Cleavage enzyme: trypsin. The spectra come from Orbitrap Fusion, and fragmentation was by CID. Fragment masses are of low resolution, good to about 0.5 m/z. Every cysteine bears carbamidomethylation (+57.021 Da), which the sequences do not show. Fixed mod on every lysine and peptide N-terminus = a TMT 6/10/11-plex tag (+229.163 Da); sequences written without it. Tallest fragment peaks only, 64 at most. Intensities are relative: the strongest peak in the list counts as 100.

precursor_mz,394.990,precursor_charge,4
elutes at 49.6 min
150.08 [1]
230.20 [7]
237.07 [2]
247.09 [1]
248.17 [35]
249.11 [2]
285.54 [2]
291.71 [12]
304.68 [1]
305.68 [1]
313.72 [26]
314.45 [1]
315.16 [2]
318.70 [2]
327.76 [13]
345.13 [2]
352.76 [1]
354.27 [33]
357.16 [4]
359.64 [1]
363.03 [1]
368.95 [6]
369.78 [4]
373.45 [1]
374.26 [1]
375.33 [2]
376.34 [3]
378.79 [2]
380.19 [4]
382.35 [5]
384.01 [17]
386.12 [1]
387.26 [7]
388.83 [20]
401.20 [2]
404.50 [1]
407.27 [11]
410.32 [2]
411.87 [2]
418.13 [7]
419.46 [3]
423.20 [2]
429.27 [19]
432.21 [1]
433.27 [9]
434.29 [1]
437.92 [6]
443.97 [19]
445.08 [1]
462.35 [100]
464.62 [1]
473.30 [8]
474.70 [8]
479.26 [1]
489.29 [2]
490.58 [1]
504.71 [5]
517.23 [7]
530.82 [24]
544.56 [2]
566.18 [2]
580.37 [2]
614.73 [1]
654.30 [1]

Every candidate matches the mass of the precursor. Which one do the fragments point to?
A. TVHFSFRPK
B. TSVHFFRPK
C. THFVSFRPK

Choice B (TSVHFFRPK).

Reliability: 99%
Fragment matches: 376.34 = y(1), 473.30 = y(2), 388.83 = y(4)^2, 462.35 = y(5)^2, 530.82 = y(6)^2, 354.27 = y(6)^3, 580.37 = y(7)^2, 418.13 = b(2), 517.23 = b(3), 327.76 = b(4)^2, 474.70 = b(6)^2, 489.29 = a(3)